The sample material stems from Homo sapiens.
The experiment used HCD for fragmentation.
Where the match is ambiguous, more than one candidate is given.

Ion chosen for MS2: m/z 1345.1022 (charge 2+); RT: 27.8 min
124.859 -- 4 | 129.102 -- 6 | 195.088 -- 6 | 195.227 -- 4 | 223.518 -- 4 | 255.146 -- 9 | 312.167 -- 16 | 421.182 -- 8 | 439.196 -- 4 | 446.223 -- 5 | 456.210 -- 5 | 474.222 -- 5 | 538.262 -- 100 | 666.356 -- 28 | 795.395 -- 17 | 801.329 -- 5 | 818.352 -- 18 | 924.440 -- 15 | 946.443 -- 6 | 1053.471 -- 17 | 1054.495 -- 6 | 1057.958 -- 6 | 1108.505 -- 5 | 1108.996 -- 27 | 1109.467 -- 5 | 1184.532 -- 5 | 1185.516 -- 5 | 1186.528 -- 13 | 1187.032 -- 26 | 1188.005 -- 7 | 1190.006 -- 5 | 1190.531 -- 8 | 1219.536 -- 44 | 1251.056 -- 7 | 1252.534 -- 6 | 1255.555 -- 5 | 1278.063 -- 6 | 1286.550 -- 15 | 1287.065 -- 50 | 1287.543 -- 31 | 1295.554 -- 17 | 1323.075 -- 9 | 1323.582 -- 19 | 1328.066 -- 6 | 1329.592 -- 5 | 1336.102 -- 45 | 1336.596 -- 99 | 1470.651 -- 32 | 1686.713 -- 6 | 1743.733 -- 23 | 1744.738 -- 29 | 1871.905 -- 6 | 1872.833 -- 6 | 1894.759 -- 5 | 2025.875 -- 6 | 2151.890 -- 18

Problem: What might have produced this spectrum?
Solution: TSEGVTNEKGTDSQAMEEEKPEGHV [secure]

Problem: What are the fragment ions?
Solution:
195.09 → int GH
255.15 → y2+
312.17 → y3+
421.18 → int PEGH
446.22 → a5+
456.21 → b5-H2O+
474.22 → b5+
538.26 → y5+
666.36 → y6+
795.40 → y7+
801.33 → b8-NH3+
818.35 → b8+
924.44 → y8+
946.44 → b9+
1053.47 → y9+
1057.96 → y19++
1108.51 → y20++
1184.53 → y10+
1186.53 → y22++
1187.03 → y22++ 13C
1219.54 → b12+
1251.06 → y23++
1255.56 → y11+
1278.06 → b24-NH3++
1286.55 → b24++
1336.10 → p-H2O++
1336.60 → p-NH3++
1470.65 → y13+
1686.71 → y15+
1743.73 → y16+
1744.74 → y16+ 13C
1894.76 → b18+

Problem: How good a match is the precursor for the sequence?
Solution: Error +2.9 ppm vs. calculated m/z 1345.0983.

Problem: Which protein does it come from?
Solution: Peptidyl-prolyl cis-trans isomerase FKBP5 (FKBP5, Q13451), residues 433 to 457.

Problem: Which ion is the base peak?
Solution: Identity of m/z 538.262: y5+ - the last 5 residues (PEGHV), charge 1+.